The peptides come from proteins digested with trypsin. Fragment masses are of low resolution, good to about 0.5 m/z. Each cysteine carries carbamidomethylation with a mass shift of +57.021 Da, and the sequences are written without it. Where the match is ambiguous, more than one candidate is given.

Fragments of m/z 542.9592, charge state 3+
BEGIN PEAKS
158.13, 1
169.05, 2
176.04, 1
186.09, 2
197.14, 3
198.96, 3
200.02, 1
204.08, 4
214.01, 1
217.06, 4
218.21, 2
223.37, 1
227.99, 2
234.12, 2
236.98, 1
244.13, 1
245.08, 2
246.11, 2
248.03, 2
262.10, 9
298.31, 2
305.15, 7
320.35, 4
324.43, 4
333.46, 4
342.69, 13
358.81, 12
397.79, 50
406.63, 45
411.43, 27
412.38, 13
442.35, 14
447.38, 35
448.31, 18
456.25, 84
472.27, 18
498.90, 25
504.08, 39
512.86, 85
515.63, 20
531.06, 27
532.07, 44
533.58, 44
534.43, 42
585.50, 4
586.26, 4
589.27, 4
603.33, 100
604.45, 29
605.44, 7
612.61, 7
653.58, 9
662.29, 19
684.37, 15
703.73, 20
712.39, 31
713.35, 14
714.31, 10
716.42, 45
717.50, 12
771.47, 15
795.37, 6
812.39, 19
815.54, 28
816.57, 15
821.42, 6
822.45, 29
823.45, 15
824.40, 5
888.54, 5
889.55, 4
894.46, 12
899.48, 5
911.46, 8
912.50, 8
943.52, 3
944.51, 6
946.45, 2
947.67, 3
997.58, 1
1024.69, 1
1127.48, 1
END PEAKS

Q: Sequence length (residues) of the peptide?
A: Residue count: 15.

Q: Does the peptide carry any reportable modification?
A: The answer is yes: oxidation on M3.

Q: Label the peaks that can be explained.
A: 204.08 [y2 +GK]; 305.15 [y3 +T]; 603.33 [y6 +AQV]; 716.42 [y7 +L]; 358.81 [y7++]; 815.54 [y8 +V]; 943.52 [y9 +Q]; 472.27 [y9++]; 684.37 [b6]; 342.69 [b6++]; 812.39 [b7 +Q]; 406.63 [b7++]; 911.46 [b8 +V]; 456.25 [b8++]; 512.86 [b9++ +L]; 612.61 [b11++ +AQ]; 662.29 [b12++ +V]; 712.39 [b13++ +T]; 586.26 [y6-NH3]; 795.37 [b7-NH3]; 397.79 [b7-H2O++]; 447.38 [b8-H2O++]; 604.45 [y6 isotope]; 717.50 [y7 isotope]; 816.57 [y8 isotope]

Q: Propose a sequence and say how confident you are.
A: QAM(+15.99)HSLQVLAQVTGK
Match confidence: high
Alternatives: none

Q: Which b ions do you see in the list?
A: b6, b7, b8, b9, b11, b12 and b13.

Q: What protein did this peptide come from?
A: Transformation/transcription domain-associated protein (TRRAP, Q9Y4A5), residues 1259 to 1273.